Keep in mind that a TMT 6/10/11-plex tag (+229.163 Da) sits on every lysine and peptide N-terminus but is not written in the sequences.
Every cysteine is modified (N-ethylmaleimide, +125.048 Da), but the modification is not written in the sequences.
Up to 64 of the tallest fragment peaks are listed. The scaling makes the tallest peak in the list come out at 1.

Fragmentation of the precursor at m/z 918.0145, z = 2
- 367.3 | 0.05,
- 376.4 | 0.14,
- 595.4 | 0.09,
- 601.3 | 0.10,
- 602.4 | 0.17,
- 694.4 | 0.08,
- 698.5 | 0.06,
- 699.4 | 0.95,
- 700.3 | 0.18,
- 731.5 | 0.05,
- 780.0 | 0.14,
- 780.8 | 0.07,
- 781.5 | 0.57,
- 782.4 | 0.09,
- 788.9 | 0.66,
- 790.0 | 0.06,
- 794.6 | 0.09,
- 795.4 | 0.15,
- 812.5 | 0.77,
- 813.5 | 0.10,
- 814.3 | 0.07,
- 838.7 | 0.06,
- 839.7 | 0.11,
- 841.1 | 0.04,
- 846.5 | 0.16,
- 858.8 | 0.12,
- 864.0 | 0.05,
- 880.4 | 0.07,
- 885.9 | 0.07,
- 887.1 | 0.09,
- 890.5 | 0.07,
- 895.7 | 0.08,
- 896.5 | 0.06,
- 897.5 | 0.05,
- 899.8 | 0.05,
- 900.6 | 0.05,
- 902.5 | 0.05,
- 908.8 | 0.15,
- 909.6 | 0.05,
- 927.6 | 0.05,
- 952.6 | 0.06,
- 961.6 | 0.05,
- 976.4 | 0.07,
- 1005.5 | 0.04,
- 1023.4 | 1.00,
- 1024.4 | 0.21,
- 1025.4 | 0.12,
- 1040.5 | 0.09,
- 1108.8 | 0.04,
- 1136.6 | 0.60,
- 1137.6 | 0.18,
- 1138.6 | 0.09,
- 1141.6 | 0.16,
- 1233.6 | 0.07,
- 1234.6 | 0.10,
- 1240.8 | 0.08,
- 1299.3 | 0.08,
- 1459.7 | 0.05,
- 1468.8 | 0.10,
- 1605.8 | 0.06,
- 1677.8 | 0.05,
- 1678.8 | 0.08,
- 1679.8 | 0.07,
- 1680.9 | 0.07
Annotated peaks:
mz,ion
376.4,y1
602.4,y3
699.4,y4
812.5,y5
927.6,y6
1040.5,y7
1141.6,y8
1240.8,y9
1468.8,y10
367.3,b1
595.4,b2
694.4,b3
795.4,b4
1023.4,b6
1136.6,b7
1233.6,b8
1459.7,b10
794.6,y5-H2O
890.5,b5-H2O
1005.5,b6-H2O
880.4,a5
908.8,prec-H2O++
700.3,y4 13C
813.5,y5 13C
1024.4,b6 13C
1137.6,b7 13C
Leading candidate: HCVTLDLPPEK
Assignment confidence: 0.99
Alternative assignments: none found
Modifications: only the fixed ones
Molecular formula: C77[13C]8H137N17[15N]2O23S
Error: +4.4 ppm
Explained intensity: 60%
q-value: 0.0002
From protein: Leucine-rich PPR motif-containing protein, mitochondrial (Lrpprc, Q6PB66)
Protein positions: 378-388
Organism: Mus musculus
Order not fixed by the main ion series: P9-E10

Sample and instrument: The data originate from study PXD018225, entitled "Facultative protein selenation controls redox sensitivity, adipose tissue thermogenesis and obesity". Material from Mus musculus was analysed. Digest: trypsin. MS instrument: LTQ Orbitrap Velos | fragmentation: CID. Fragment masses are of low resolution, good to about 0.5 m/z.